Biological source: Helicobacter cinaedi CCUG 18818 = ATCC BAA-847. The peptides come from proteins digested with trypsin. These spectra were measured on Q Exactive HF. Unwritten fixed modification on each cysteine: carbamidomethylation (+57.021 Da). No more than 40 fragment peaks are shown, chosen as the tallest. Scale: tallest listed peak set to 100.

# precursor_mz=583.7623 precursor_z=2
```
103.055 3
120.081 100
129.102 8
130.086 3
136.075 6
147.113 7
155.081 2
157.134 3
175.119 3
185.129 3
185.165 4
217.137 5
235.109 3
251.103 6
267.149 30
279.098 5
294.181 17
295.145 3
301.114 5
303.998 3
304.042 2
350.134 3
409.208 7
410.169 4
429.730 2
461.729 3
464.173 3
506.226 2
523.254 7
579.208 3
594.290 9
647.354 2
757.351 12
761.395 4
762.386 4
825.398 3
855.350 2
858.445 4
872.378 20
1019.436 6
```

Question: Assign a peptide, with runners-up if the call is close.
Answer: FFDYANDFK - very strong, 99%

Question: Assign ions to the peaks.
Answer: 120.081 [immonium F] | 267.149 [a2] | 872.378 [y7] | 294.181 [y2] | 757.351 [y6] | 594.290 [y5] | 129.102 [y1-H2O] | 523.254 [y4] | 147.113 [y1] | 409.208 [y3] | 136.075 [immonium Y] | 251.103 [int DY-CO] | 279.098 [int DY] | 301.114 [int AND] | 410.169 [b3] | 350.134 [int DYA] | 295.145 [b2] | 235.109 [int YA] | 130.086 [y1-NH3] | 855.350 [y7-NH3] | 506.226 [y4-NH3]

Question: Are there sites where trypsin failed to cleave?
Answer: There are none.

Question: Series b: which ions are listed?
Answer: b2 and b3.

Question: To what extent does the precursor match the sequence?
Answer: The m/z calculates to 583.7613, so the error is +1.7 ppm.